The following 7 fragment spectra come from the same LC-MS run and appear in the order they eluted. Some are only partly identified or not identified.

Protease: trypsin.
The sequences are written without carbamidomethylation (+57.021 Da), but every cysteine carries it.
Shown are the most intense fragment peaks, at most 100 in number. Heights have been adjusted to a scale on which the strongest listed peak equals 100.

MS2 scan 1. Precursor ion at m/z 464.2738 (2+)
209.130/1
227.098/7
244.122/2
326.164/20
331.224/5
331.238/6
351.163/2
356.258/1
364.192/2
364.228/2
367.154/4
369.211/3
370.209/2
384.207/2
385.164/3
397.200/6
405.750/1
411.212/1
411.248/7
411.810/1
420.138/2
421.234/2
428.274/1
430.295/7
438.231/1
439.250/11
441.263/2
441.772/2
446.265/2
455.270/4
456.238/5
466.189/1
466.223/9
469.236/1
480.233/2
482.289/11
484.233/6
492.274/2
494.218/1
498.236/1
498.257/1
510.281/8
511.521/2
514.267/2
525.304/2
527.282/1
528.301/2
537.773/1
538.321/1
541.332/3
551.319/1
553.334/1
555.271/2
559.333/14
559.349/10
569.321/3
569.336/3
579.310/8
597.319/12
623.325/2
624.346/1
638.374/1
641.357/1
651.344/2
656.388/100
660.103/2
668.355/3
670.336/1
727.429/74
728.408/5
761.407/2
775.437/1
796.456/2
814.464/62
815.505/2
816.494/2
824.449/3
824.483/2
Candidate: not identified

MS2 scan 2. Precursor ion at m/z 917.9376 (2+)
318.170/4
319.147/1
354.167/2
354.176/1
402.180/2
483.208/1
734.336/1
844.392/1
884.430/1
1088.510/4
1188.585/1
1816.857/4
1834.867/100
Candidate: unidentified

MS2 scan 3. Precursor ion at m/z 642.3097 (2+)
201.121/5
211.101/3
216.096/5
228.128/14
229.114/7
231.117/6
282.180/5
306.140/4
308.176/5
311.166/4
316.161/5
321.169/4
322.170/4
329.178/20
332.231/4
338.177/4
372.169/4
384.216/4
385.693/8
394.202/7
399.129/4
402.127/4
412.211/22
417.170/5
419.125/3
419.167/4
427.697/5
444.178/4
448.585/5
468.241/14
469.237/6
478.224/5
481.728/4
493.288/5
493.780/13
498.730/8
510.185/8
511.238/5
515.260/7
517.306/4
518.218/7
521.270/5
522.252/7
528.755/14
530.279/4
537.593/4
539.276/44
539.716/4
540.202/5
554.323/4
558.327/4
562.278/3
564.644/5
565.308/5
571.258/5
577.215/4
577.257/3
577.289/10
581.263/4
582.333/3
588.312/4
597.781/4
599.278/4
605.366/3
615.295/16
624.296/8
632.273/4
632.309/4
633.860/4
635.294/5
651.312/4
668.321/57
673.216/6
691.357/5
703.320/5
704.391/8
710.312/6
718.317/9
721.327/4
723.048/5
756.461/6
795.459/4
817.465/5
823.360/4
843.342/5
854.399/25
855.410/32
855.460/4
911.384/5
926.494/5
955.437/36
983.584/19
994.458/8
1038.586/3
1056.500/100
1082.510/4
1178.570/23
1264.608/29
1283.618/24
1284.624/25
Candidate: NITTWEAFSSK
ID confidence: confident, 98%
Marked peaks: b2 at 228.128 | int AFS at 306.140 | b3-H2O at 311.166 | y3 at 321.169 | b3 at 329.178 | b4-H2O at 412.211 | int TWE at 417.170 | y7^2 at 427.697 | y4 at 468.241 | y8^2 at 478.224 | int TTWE at 518.218 | y5-H2O at 521.270 | y5-NH3 at 522.252 | y9^2 at 528.755 | y5 at 539.276 | b5-NH3 at 599.278 | y6 at 668.321 | y7 at 854.399 | y8 at 955.437 | y9 at 1056.500 | parent at 1283.618 | parent M+1 at 1284.624

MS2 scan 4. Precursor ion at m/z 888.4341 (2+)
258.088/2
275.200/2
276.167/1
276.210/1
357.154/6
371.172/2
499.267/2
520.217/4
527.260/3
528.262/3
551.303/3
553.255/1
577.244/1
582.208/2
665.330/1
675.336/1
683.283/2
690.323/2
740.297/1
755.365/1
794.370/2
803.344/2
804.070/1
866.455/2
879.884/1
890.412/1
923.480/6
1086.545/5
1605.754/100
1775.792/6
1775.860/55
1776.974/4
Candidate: none found

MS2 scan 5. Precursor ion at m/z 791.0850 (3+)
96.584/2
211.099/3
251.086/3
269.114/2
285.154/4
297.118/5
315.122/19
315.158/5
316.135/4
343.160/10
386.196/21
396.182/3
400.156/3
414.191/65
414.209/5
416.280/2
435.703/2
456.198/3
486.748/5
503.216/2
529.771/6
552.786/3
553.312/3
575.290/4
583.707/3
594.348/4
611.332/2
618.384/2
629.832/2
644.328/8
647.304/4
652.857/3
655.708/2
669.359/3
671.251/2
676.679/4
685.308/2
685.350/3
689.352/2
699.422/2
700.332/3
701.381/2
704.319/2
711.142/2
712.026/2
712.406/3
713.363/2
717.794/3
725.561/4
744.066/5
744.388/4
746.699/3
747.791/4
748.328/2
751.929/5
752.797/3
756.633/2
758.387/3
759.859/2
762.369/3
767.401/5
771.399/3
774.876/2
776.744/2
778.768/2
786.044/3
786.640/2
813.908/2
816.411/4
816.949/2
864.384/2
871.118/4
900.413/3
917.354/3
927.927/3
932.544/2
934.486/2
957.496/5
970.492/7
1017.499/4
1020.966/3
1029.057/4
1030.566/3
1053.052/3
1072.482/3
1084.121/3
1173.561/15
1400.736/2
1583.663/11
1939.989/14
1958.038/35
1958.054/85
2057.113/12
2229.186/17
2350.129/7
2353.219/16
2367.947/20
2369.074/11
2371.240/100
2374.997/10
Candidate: unknown

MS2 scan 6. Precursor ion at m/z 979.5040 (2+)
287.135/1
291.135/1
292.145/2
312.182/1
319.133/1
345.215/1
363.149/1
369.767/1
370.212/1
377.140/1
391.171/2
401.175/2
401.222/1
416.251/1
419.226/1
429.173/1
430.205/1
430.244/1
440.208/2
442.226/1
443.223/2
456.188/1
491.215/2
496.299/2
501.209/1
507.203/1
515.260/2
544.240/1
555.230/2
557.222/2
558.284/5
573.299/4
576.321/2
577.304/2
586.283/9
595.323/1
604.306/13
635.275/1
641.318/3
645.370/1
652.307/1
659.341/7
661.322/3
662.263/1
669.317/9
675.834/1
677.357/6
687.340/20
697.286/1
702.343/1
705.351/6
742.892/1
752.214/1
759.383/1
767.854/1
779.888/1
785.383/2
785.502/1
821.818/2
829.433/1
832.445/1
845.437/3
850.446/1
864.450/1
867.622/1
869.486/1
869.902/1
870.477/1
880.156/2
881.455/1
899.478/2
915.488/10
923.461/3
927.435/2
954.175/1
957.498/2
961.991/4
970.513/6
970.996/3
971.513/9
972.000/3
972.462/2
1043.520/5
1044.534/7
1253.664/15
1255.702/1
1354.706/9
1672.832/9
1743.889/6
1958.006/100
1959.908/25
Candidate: LTANGFTPLPTWQDALGR
ID confidence: probable, 90%
Marked peaks: int TAN at 287.135 | b5-NH3 at 440.208 | int WQDA at 501.209 | int PLPTW at 595.323 | b6 at 604.306 | y6 at 659.341 | a7 at 677.357 | b7-H2O at 687.340 | b7 at 705.351 | y14^2 at 779.888 | b8-NH3 at 785.383 | b9 at 915.488 | parent-H2O^2 at 970.513 | parent-NH3^2 at 970.996 | y9 at 1043.520 | y11 at 1253.664 | y12 at 1354.706 | y15 at 1672.832 | y16 at 1743.889 | parent at 1958.006

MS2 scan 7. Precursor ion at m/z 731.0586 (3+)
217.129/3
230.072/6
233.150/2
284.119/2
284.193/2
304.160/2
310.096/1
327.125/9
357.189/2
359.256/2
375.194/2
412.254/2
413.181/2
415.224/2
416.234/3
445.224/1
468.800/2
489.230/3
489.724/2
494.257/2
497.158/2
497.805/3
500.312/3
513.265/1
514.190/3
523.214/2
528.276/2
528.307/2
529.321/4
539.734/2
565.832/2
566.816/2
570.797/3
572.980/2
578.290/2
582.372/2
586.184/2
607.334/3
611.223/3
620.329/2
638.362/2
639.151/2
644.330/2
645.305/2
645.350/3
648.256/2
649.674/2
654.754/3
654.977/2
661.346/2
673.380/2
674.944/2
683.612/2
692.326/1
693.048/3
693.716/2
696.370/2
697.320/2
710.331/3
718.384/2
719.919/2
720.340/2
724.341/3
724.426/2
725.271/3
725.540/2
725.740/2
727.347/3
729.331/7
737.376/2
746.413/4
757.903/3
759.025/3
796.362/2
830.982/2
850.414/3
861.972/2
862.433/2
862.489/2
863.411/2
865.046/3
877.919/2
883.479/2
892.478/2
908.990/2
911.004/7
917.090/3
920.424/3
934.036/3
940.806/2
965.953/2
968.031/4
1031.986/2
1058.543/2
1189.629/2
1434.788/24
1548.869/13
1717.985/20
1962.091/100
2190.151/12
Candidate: unassigned